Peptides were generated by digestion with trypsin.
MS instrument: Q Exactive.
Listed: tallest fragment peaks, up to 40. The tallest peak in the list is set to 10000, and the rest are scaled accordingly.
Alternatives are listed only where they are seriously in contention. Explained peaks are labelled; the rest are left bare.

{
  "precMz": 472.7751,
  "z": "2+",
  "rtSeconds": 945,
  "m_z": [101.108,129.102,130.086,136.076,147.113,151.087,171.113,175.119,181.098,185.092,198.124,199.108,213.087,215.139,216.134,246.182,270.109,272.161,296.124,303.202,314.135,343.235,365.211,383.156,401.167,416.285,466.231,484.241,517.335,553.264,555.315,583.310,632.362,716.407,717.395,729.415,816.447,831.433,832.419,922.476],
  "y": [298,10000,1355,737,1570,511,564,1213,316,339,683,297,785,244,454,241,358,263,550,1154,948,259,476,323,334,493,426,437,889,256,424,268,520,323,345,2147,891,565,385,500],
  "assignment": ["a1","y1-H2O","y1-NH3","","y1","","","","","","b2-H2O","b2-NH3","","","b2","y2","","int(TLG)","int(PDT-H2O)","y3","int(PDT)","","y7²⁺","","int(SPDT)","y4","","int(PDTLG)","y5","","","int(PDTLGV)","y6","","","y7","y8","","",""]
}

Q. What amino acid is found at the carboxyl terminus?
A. K (lysine).

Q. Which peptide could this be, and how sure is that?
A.
* KSPDTLGVK - 99%

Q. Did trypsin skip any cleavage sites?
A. Number missed: 1, directly after K1.

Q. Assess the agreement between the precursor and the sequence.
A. We calculate m/z 472.7742, so the error is +1.9 ppm.